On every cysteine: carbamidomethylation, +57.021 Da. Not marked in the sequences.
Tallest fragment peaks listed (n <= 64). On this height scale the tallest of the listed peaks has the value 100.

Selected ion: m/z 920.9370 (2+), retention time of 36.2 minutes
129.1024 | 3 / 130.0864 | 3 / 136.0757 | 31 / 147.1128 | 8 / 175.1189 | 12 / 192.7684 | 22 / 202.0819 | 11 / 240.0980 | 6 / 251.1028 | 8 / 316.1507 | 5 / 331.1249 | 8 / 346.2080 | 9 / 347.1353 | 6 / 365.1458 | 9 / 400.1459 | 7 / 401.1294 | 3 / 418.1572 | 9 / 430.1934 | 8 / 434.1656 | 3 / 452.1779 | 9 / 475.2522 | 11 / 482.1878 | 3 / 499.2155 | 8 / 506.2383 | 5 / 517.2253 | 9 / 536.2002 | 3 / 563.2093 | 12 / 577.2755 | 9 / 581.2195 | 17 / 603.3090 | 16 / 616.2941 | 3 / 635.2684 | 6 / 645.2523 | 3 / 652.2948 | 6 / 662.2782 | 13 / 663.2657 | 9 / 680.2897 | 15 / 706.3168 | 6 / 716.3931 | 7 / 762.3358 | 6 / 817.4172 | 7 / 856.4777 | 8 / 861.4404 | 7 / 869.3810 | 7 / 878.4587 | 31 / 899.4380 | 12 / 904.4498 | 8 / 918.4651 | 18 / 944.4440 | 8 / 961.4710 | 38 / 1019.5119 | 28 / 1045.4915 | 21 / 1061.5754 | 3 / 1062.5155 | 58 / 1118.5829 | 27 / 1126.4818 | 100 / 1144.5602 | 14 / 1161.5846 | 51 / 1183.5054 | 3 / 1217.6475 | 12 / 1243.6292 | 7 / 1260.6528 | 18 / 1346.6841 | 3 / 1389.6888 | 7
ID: YSNSEVVTGSGRQ(deam)EAQK
Estimated probability: 95%
Formula: C75H121N23O31
Theoretical neutral mass: 1839.8599 Da
Explained intensity: 54%
Bond coverage: 12 of 16
Protein's organism: Homo sapiens
Matched peaks:
147.11 y1
346.21 y3
475.25 y4
817.42 y7
904.45 y8
961.47 y9
1062.52 y10
1161.58 y11
1260.65 y12
1389.69 y13
251.10 b2
365.15 b3
452.18 b4
581.22 b5
680.29 b6
129.10 y1-H2O
130.09 y1-NH3
944.44 y9-NH3
1045.49 y10-NH3
1144.56 y11-NH3
1243.63 y12-NH3
347.14 b3-H2O
434.17 b4-H2O
563.21 b5-H2O
662.28 b6-H2O
663.27 b6-NH3
762.34 b7-NH3
652.29 a6
202.08 SN internal
316.15 SEV internal
331.12 NSE internal
418.16 SNSE internal
430.19 NSEV internal
136.08 immonium Y

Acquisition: The specimen is from Homo sapiens. Sample conditions: material: saliva; clinical group: healthy; fraction: 6. Proteins were cut into peptides with trypsin. Ion dissociation was performed by HCD.